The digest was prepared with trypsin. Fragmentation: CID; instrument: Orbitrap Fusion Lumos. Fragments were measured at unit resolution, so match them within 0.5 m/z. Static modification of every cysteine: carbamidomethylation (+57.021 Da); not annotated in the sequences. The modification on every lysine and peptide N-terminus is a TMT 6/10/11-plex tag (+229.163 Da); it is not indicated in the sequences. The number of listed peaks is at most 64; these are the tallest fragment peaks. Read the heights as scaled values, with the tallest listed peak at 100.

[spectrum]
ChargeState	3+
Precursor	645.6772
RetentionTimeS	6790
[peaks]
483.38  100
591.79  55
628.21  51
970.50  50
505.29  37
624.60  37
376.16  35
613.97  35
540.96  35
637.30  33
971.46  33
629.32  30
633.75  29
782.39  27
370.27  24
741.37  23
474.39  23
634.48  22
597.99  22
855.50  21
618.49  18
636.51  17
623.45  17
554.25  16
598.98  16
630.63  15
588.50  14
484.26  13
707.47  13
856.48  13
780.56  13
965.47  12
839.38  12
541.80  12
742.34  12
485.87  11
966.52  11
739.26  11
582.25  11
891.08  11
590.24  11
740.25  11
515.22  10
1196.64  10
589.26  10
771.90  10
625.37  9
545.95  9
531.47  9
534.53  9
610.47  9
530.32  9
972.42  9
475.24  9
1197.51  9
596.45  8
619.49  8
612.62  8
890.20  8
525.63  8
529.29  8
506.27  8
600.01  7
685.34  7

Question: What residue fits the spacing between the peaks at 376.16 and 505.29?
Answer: The interval measures 129.13 and matches glutamate (E), residue mass 129.04.

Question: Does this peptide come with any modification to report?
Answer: Yes, this peptide carries oxidation on M11.

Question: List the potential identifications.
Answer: {"VAEVLNDPESM(+15.99)EK": "high, 99%"}

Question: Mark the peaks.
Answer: y(4) 2+ (370.27) | y(1) (376.16) | y(6) 2+ (483.38) | b(7) 2+ (485.87) | y(2) (505.29) | y(2) 13C (506.27) | b(3) (529.29) | b(8) 2+ (534.53) | y(7) 2+ (540.96) | y(8) 2+ (597.99) | b(4) (628.21) | y(4) (739.26) | b(5) (741.37) | b(5) 13C (742.34) | b(12) 2+ (780.56) | b(6) (855.50) | b(6) 13C (856.48) | y(6) (965.47) | b(7) (970.50) | b(7) 13C (971.46) | b(9) (1196.64) | b(9) 13C (1197.51)

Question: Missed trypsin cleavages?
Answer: It has none.

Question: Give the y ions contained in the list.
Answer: y1, y2, y4, y6, y7 and y8.